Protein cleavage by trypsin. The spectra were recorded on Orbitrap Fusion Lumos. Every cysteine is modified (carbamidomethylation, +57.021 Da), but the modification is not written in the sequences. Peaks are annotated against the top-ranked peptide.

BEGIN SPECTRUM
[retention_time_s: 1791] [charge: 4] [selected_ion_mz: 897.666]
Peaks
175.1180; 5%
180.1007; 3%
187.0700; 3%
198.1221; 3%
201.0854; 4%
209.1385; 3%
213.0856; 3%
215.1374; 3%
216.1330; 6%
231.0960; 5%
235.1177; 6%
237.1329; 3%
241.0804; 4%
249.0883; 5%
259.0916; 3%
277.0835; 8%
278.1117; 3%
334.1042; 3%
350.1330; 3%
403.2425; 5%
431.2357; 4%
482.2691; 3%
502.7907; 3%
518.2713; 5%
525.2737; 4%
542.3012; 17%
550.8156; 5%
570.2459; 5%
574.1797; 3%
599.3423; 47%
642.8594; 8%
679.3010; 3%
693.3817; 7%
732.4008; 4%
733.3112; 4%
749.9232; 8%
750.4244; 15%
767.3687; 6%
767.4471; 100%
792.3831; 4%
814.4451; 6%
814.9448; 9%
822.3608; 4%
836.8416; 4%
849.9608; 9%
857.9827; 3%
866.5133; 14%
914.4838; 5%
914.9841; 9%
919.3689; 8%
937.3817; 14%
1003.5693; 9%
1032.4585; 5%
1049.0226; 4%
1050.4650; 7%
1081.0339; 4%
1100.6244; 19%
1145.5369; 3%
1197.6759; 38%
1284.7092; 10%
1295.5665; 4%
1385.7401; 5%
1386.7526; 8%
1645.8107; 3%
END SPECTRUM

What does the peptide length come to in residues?
Its length is 32 residues.

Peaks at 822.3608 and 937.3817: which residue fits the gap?
Difference 115.0209, in line with aspartate (D) (residue mass 115.0269).

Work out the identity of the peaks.
175.1180 y1+, 542.3012 y5+, 767.4471 y7+, 866.5133 y8+, 1003.5693 y9+, 1100.6244 y10+, 550.8156 y10++, 1197.6759 y11+, 599.3423 y11++, 1284.7092 y12+, 642.8594 y12++, 693.3817 y13++, 749.9232 y14++, 814.4451 y15++, 849.9608 y16++, 914.4838 y17++, 1081.0339 y20++, 259.0916 b2+, 822.3608 b7+, 937.3817 b8+, 1050.4650 b9+, 525.2737 y5-NH3+, 750.4244 y7-NH3+, 241.0804 b2-H2O+, 570.2459 b5-H2O+, 733.3112 b6-H2O+, 919.3689 b8-H2O+, 1032.4585 b9-H2O+, 231.0960 a2+, 187.0700 internal-AD, 198.1221 internal-SK-H2O, 201.0854 internal-EA, 209.1385 internal-HV-CO, 215.1374 internal-LT, 216.1330 internal-SK, 235.1177 internal-PH, 237.1329 internal-HV, 249.0883 internal-M[Oxidation]T, 277.0835 internal-EM[Oxidation], 278.1117 internal-NY, 334.1042 internal-GEM[Oxidation], 350.1330 internal-YAD, 431.2357 internal-PPHV, 814.9448 y15++ isotope, 914.9841 y17++ isotope

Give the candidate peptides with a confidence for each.
EESKNYADIM[Oxidation]TEGEM[Oxidation]EAELTSPPHVPKPVGNR (99%)

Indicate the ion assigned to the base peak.
Identity of m/z 767.4471: y7+ - the last 7 residues (PKPVGNR), charge 1+.

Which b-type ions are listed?
b2, b7, b8 and b9.